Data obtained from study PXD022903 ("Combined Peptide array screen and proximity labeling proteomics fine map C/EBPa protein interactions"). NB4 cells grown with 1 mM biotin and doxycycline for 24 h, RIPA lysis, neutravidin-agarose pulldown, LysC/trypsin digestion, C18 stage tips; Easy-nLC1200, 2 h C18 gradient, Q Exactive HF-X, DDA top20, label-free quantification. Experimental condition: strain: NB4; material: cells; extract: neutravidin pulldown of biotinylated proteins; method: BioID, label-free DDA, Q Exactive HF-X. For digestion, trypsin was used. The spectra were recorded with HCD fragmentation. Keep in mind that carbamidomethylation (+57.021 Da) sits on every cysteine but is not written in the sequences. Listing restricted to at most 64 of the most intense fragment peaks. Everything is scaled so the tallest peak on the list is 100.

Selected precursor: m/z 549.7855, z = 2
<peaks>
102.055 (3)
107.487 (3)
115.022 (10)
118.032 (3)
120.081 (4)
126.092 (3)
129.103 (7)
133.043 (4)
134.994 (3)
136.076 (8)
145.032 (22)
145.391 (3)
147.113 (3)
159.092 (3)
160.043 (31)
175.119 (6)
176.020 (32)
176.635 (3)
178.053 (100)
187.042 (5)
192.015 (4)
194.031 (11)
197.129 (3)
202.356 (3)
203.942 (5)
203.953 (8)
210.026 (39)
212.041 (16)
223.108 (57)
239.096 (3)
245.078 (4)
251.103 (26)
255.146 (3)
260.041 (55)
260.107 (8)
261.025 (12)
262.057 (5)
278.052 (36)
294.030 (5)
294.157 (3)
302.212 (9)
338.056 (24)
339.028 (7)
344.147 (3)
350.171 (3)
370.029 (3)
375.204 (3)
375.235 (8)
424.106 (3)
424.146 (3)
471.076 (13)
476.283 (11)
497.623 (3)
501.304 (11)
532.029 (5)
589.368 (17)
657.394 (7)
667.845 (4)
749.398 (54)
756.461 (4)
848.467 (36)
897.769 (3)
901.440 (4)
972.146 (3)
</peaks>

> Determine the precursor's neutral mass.
The value is 1097.556 Da, the product of (m/z − 1.00728) and 2.

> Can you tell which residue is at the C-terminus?
Arginine, i.e. R.

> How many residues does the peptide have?
9 amino acid residues.

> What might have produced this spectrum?
SYVCLTSLR
Match confidence: confident, 99%
Close rivals: nothing close

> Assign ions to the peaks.
133.043 -> imm. C(cam), 136.076 -> imm. Y, 175.119 -> y1, 223.108 -> a2, 251.103 -> b2, 350.171 -> b3, 375.204 -> y6^2, 375.235 -> y3, 476.283 -> y4, 589.368 -> y5, 749.398 -> y6, 848.467 -> y7

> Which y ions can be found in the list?
y1, y3, y4, y5, y6 and y7.

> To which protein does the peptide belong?
Transcriptional regulator Kaiso (ZBTB33, Q86T24), residues 502 to 510.

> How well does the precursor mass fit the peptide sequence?
The error is +2.3 ppm relative to the theoretical m/z of 549.7842.